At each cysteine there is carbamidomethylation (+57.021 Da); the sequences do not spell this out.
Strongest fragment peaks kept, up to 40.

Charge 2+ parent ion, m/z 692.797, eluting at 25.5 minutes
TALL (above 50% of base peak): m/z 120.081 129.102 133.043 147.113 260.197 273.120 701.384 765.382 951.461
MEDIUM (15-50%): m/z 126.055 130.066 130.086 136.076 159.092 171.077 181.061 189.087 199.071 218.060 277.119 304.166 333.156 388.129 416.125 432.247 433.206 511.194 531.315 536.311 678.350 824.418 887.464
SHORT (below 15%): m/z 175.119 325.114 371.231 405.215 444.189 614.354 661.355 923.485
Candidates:
1) ESGCWSM(ox)VGDLK	99%
Explained intensity: 55%
Cleavages seen: 7 of 11
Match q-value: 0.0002
Source protein: Meprin A subunit (MEP1A, A0A8V0XT72)
Residues: 132-143
Taxon: Gallus gallus
Measured neutral mass: 1383.579 Da
Assigned peaks: 147.113 y1 | 260.197 y2 | 432.247 y4 | 531.315 y5 | 678.350 y6 | 765.382 y7 | 951.461 y8 | 129.102 y1-H2O | 130.086 y1-NH3 | 614.354 y6-CH4SO | 701.384 y7-CH4SO | 887.464 y8-CH4SO | 199.071 b2-H2O | 416.125 b4-H2O | 189.087 a2 | 133.043 imm(C(cam)) | 159.092 imm(W)

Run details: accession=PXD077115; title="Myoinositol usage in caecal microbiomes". Sample origin: Gallus gallus. Sample conditions: material: enrichment culture cell pellet from caecal digesta; treatment: 13C-labelled myo-inositol, 1 mM; dose: 1 mM; time: 8 hour incubation; medium: anaerobic minimal medium, 39 °C. For digestion, trypsin was used. Peptides were fragmented with HCD and the spectra were recorded on Q Exactive HF.